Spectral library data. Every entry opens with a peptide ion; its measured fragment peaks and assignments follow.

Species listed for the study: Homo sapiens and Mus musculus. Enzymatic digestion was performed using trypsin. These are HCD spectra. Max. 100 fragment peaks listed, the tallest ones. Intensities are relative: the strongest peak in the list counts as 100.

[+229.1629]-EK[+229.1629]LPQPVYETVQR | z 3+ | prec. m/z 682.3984
527.836/100% "b5(2+)"; 156.076/91%; 797.473/64%; 257.124/64%; 690.427/50%; 230.170/49% "intact tag";
626.398/43% "b7(2+) iso1"; 625.896/40% "b7(2+)"; 689.925/36%; 239.114/32%; 110.071/31%; 796.972/31%;
513.839/27%; 415.280/25% "b3(2+)"; 453.245/25%; 169.133/21%; 829.552/19% "b3"; 1054.662/18% "b5";
401.283/17%; 612.400/17%; 716.467/16% "b2"; 539.281/15%; 376.275/15%; 325.187/14% "internal QPV";
1207.642/14%; 197.128/14%; 611.899/13%; 576.363/12% "b6(2+)"; 739.960/11%; 1206.655/11%;
878.513/10%; 788.960/10%; 676.429/9%; 298.176/9%; 358.739/8% "b2(2+)"; 487.306/8%;
1209.647/8%; 315.259/8%; 472.319/7%; 343.161/7%; 634.911/7%; 1022.569/7%;
801.557/7% "a3"; 464.313/6%; 675.926/6%; 175.119/6% "y1"; 343.254/6%; 651.392/6%;
195.087/6%; 344.741/5%; 739.459/5%; 226.118/5%; 463.809/5% "b4(2+)"; 634.408/5%;
788.462/5%; 650.886/5%; 325.149/5%; 1026.669/5% "a5"; 672.431/5%; 652.422/5%;
933.470/5%; 435.235/5%; 159.092/5%; 713.402/4%; 331.218/4% "a1"; 489.359/4%;
280.165/4%; 326.136/4%; 248.181/4%; 359.212/4% "b1"; 1135.620/4%; 433.297/4%;
554.363/4%; 932.467/4%; 617.379/4% "b7-NH3(2+)"; 400.276/4%; 673.882/4%; 201.123/4%;
989.541/4%; 764.392/4%; 312.155/4%; 228.134/4%; 1250.783/4% "b7"; 568.270/4%;
356.193/3%; 459.311/3%; 688.471/3% "a2"; 424.253/3%; 176.160/3%; 660.842/3%;
876.463/3% "y7-H2O"; 617.892/3%; 559.347/3%; 673.424/3%; 213.097/3%; 1436.813/3%;
188.159/3%; 562.360/3%; 1435.799/3%; 675.431/3%
Estimated confidence: secure, 99%

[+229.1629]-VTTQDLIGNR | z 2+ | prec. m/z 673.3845
230.170/100% "intact tag"; 774.427/58% "b5"; 572.355/46% "y5"; 1188.659/34%; 329.240/26% "b1"; 361.212/26%;
1017.546/23% "y9"; 175.119/21% "y1"; 301.244/21% "a1"; 887.511/21% "b6"; 1187.661/16%; 376.277/15%;
333.217/12%; 492.254/11%; 430.289/10% "b2"; 510.265/10%; 582.235/9%; 664.884/9% "parent-NH3(2+)";
1116.625/8%; 304.141/8%; 595.346/7%; 346.184/7% "y3"; 110.071/7%; 664.391/7% "parent-H2O(2+)";
651.380/7%; 916.497/7% "y8"; 167.081/7%; 272.136/7% "y2-NH3"; 329.158/7% "y3-NH3"; 176.159/7%;
312.131/6%; 1171.648/6% "b9"; 188.159/6%; 531.338/6% "b3"; 1000.584/5% "b7"; 574.323/5%;
659.395/5% "b4"; 186.152/5%; 1170.633/5%; 158.092/5% "y1-NH3"; 815.444/5% "y7"; 539.341/5%;
446.191/4% "internal TTQD"; 367.230/4%; 459.267/4% "y4"; 687.382/4% "y6"; 555.325/4% "y5-NH3"; 175.156/4%;
487.301/4%; 387.714/4%; 652.423/4%; 651.874/4%; 173.149/4%; 244.093/4% "internal QD";
464.257/3%; 301.207/3%; 1057.625/3% "b8"; 418.745/3%; 475.345/3%; 386.262/3%;
442.238/3% "y4-NH3"; 248.182/3%; 298.174/3%; 460.221/3%; 276.143/3%; 1143.651/3%;
1144.622/3%; 255.109/3%; 321.195/3%; 530.293/3%; 973.526/3%; 559.271/3%;
440.312/3%; 458.285/3%; 1117.603/3%; 289.162/3% "y2"; 330.239/3%; 136.075/3%;
473.326/2%; 658.362/2%; 1192.655/2%; 601.339/2%; 1173.633/2%; 229.166/2%;
702.432/2%; 605.394/2%; 999.519/2% "y9-H2O"; 359.212/2%; 1188.930/2%; 542.358/2%;
345.143/2% "internal TQD"; 537.310/2%; 548.373/2%; 612.391/2%; 178.298/2%; 859.509/2% "a6";
329.678/2%; 172.072/2% "internal GN"; 230.115/2% "internal TQ"; 734.444/2%
Estimated confidence: secure, 99%

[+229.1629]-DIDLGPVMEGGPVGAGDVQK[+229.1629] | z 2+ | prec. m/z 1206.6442
573.307/100% "b3"; 230.169/56% "intact tag"; 345.196/39% "b1"; 376.275/37% "y1"; 603.400/33% "y3"; 743.409/23% "b5";
504.333/23% "y2"; 686.390/23% "b4"; 903.503/19% "y7"; 775.455/18% "y5"; 458.275/16% "b2"; 1213.678/14% "y11";
939.531/14% "b7"; 744.422/11%; 1099.611/11% "y9"; 178.295/10%; 1474.722/10%; 1198.138/10% "parent-NH3(2+)";
702.430/8%; 912.533/8%; 1100.636/8%; 430.287/8% "a2"; 273.211/7%; 1199.626/7% "b9";
489.356/7%; 845.398/7%; 188.158/7%; 248.178/7%; 169.133/7%; 1727.883/7%;
487.303/6% "y2-NH3"; 844.399/6%; 1343.727/6%; 173.148/5%; 1696.711/5%; 1064.542/5%;
911.535/5% "a7"; 1070.592/5% "b8"; 501.320/5%; 728.820/5%; 846.488/5% "y6"; 209.495/4%;
352.156/4%; 176.159/4%; 113.952/2%
Estimated confidence: secure, 99%

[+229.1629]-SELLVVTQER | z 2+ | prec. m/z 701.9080
230.170/100% "intact tag"; 672.412/79% "b4"; 771.479/75% "b5"; 175.119/73% "y1"; 1245.680/60%; 559.329/46% "b3";
446.245/44% "b2"; 376.276/43%; 1248.688/39%; 708.398/32%; 870.549/31% "b6"; 595.314/28%;
827.495/27%; 1244.680/26%; 957.571/25% "y8"; 110.071/24%; 576.391/24%; 317.203/21% "b1";
1173.643/21%; 475.343/20%; 680.400/18%; 354.703/18%; 844.485/18% "y7"; 807.463/18%;
340.705/17%; 731.403/16% "y6"; 418.249/15% "a2"; 489.359/15%; 692.901/14% "parent-H2O(2+)"; 668.862/14%;
1086.613/13% "y9"; 632.333/13% "y5"; 230.113/13%; 248.180/11%; 289.207/11% "a1"; 158.092/11% "y1-NH3";
531.332/10% "a3"; 367.229/10%; 287.135/10% "y2-NH3"; 964.554/10%; 1228.657/10%; 156.077/10%;
693.394/10% "parent-NH3(2+)"; 992.542/9%; 188.159/9%; 298.162/9%; 345.198/8%; 679.891/8%;
404.238/8%; 533.267/8% "y4"; 1230.685/8%; 953.590/8% "b7-H2O"; 971.588/7% "b7"; 304.162/7% "y2";
516.242/7% "y4-NH3"; 173.149/7%; 704.451/7%; 350.147/7%; 358.229/7%; 743.482/7% "a5";
1227.674/7%; 175.156/7%; 644.420/6% "a4"; 213.086/6%; 878.500/6%; 269.124/6%;
183.112/6%; 186.152/6%; 463.311/6%; 687.419/5%; 136.075/5%; 415.193/5% "y3-NH3";
195.076/5%; 432.221/5% "y3"; 230.144/5%; 183.149/5%; 178.295/5%; 730.440/5%;
175.102/5%; 288.203/5%; 836.455/5%; 359.154/5% "internal TQE"; 902.508/5%; 499.215/5%;
201.123/5%; 442.321/4%; 120.081/4%; 397.180/4%; 603.330/4%; 389.249/4%;
1099.653/4% "b8"; 211.144/4%; 486.306/4%; 112.087/4% "immonium R-NH3"; 792.440/4%; 833.490/4%;
322.156/4%; 257.123/4%; 273.212/4%; 330.164/4%
Estimated confidence: secure, 99%

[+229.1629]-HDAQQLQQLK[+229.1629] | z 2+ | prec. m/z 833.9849
230.169/100% "intact tag"; 376.274/42% "y1"; 482.255/39% "b2"; 1511.807/16%; 1510.832/15%; 809.408/15% "b5";
810.400/14%; 367.229/12% "b1"; 617.418/11% "y3"; 782.411/10%; 248.179/10%; 825.975/9%;
1509.827/9%; 802.907/9%; 922.495/9% "b6"; 343.253/9%; 489.360/8% "y2"; 1493.816/8%;
746.486/8%; 600.401/8% "y3-NH3"; 681.356/8% "b4"; 1051.550/8% "b7 iso1"; 1179.611/8%; 188.159/8%;
1050.553/8% "b7"; 570.315/7%; 682.350/7%; 728.456/7% "y4-NH3"; 553.298/7% "b3"; 178.294/7%;
745.481/7% "y4"; 836.419/6%; 876.068/6%; 176.158/6%; 175.118/6%; 173.149/6%;
339.231/6% "a1"; 532.488/6%; 220.440/6%; 110.071/4% "immonium H"; 114.600/3%
Estimated confidence: secure, 99%

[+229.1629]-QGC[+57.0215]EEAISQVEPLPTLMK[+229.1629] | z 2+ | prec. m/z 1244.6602
818.499/100% "y5"; 230.169/68% "intact tag"; 1028.639/59% "y7"; 376.273/58% "y1"; 904.405/45% "b6"; 1017.486/34% "b7";
358.228/33% "b1"; 1460.663/32% "b11"; 507.315/31% "y2"; 833.361/29% "b5"; 149.297/27%; 704.325/26% "b4";
1232.581/20% "b9"; 1331.638/17% "b10"; 620.398/15% "y3"; 750.333/15%; 1157.671/14% "y8"; 1778.432/14%;
854.397/14%; 547.275/13% "a3"; 575.273/13% "b3"; 309.866/13%; 199.571/12%; 125.022/8%
Estimated confidence: secure, 99%